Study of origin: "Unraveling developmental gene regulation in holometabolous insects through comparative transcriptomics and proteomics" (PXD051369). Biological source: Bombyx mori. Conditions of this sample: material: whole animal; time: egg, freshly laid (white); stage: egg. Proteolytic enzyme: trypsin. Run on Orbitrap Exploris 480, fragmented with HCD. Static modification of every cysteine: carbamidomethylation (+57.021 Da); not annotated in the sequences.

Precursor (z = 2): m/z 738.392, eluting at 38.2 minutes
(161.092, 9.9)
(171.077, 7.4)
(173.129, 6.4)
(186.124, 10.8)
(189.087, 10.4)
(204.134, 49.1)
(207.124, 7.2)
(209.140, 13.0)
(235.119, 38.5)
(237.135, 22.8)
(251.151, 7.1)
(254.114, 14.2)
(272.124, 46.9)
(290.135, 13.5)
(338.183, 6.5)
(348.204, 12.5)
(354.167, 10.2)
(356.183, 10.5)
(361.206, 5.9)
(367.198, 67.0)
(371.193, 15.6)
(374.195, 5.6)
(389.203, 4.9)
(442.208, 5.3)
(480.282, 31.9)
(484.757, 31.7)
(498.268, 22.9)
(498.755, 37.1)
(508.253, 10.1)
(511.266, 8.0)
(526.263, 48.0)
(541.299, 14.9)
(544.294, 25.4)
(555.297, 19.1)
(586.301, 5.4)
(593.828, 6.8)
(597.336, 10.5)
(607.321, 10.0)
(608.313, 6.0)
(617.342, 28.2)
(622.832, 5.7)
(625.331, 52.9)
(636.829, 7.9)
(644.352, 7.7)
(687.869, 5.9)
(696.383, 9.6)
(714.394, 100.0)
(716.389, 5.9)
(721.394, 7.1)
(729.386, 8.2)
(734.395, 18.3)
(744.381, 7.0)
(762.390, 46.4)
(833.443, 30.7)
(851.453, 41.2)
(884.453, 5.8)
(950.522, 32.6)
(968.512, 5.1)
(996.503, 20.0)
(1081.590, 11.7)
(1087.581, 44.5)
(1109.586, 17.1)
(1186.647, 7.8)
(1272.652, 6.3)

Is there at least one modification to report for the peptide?
No, none.

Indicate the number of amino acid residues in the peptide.
Its length is 13 residues.

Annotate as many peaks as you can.
204.134: y(2), 367.198: y(3), 480.282: y(4), 617.342: y(5), 714.394: y(6), 851.453: y(7), 950.522: y(8), 1087.581: y(9), 544.294: y(9)^2+, 1186.647: y(10), 593.828: y(10)^2+, 644.352: y(11)^2+, 687.869: y(12)^2+, 189.087: b(2), 290.135: b(3), 389.203: b(4), 526.263: b(5), 625.331: b(6), 762.390: b(7), 996.503: b(9), 498.755: b(9)^2+, 1109.586: b(10), 555.297: b(10)^2+, 1272.652: b(11), 636.829: b(11)^2+, 186.124: y(2)-H2O, 171.077: b(2)-H2O, 272.124: b(3)-H2O, 371.193: b(4)-H2O, 508.253: b(5)-H2O, 607.321: b(6)-H2O, 744.381: b(7)-H2O, 161.092: a(2), 361.206: a(4), 498.268: a(5), 597.336: a(6), 734.395: a(7), 968.512: a(9), 1081.590: a(10), 729.386: p-H2O^2+, 207.124: internal HP-CO, 209.140: internal VH-CO, 235.119: internal HP, 237.135: internal VH, 251.151: internal HL, 338.183: internal TVH, 348.204: internal PHL, 374.195: internal HVH, 511.266: internal PHLY

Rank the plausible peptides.
TSTVHVHPHLYGK 99%

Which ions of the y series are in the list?
y2, y3, y4, y5, y6, y7, y8, y9, y10, y11 and y12.

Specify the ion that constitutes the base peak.
The m/z 714.394 peak is y(6), meaning the last 6 residues (PHLYGK), charge 1+.